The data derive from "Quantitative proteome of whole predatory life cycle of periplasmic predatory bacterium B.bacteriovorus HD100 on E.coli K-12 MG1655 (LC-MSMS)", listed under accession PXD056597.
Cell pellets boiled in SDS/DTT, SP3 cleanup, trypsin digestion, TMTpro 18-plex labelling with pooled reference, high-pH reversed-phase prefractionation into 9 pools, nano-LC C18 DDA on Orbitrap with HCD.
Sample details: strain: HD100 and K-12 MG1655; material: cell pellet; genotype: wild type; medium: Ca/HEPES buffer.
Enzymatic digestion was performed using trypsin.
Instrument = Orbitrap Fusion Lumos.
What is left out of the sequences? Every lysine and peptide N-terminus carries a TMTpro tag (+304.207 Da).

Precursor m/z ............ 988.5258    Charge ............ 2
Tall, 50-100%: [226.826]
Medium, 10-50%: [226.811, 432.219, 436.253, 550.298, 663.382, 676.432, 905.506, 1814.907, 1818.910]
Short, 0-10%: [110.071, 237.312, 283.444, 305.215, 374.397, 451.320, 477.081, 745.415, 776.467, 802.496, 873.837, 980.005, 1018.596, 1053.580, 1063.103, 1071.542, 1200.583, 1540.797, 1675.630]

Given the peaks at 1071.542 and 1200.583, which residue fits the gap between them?
Delta = 129.041; match: glutamate (E) (residue mass 129.043).

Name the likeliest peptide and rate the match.
MNLIEIVNTPDEQR [99%]

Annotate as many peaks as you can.
m/z 432.22: y3
m/z 1071.54: y9
m/z 1200.58: y10
m/z 1540.80: y13
m/z 436.25: b1
m/z 550.30: b2
m/z 663.38: b3
m/z 776.47: b4
m/z 905.51: b5
m/z 1018.60: b6
m/z 980.01: precursor-17^2
m/z 305.22: whole tag

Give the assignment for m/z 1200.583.
m/z 1200.583 corresponds to y10, i.e. the last 10 residues (EIVNTPDEQR), charge 1+.

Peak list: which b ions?
b1, b2, b3, b4, b5 and b6.